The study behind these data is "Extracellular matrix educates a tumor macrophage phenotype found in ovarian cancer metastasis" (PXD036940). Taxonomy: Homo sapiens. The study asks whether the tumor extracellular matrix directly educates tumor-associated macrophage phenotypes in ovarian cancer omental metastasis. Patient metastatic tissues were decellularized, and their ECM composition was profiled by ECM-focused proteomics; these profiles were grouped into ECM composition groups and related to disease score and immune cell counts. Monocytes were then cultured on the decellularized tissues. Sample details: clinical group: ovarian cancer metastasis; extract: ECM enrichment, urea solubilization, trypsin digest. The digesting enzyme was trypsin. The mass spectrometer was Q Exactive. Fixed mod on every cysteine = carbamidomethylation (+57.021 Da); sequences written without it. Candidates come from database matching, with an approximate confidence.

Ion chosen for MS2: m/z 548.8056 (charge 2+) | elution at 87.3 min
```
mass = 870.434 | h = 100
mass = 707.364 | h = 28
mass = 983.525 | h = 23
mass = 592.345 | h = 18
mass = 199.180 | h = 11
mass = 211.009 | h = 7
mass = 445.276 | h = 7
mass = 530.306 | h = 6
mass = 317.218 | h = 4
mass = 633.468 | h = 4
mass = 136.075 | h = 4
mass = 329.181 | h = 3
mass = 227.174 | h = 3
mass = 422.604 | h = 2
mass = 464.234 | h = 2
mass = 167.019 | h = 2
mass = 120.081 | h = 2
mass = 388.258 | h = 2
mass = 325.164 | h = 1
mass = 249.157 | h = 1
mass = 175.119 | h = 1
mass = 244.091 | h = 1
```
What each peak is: 317.22 -> y3, 388.26 -> y4, 445.28 -> y5, 592.35 -> y6, 707.36 -> y7, 870.43 -> y8, 983.53 -> y9, 227.17 -> b2, 199.18 -> a2, 120.08 -> imm(F), 136.08 -> imm(Y)
Matches:
#1 LLYDFGAGLK (0.99)
Chemical formula: C53H81N11O14
Share of listed intensity explained: 87%
Bond coverage: 7 of 9
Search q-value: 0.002
Protein: Laminin subunit alpha-5 (LAMA5, O15230)
Protein positions: 3000-3009
Precursor neutral mass: 1095.597 Da